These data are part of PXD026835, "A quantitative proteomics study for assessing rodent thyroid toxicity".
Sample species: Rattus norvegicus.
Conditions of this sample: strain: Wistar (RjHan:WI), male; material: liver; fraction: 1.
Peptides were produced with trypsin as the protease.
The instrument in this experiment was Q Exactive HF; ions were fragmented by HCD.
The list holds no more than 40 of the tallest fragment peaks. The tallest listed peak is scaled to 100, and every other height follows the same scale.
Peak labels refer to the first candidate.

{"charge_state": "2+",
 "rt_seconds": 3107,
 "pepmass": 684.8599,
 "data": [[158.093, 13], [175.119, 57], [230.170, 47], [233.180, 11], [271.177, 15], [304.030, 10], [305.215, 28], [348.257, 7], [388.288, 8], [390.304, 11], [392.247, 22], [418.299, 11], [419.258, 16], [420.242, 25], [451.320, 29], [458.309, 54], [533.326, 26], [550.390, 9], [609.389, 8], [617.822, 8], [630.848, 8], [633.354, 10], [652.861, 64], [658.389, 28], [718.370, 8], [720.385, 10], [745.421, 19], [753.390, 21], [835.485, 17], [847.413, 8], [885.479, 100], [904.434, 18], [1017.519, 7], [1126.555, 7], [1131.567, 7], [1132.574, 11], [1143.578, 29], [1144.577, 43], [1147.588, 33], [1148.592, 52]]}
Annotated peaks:
885.479,y9-CH4SO
652.861,parent-CH4SO 2+
175.119,y1
458.309,y4
305.215,intact tag
658.389,y6
420.242,b1
392.247,a1
745.421,y7
904.434,b7-CH4SO
271.177,y2-NH3
158.093,y1-NH3
847.413,b6-CH4SO
718.370,b5-CH4SO
1017.519,b8-CH4SO
Peptide candidates:
- [+304.2071]-DGM[+15.9949]SAEGLLR (99%)
Mods: a TMTpro tag on the N-terminus and oxidation on M3
Calculated monoisotopic mass: 1367.7040 Da
Bond coverage: 5 of 9
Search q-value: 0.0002
Protein match: Regucalcin (Rgn, Q03336)
Precursor neutral mass: 1367.705 Da
Stretches of unproven order: G2-M3, A5-E6, G7-L9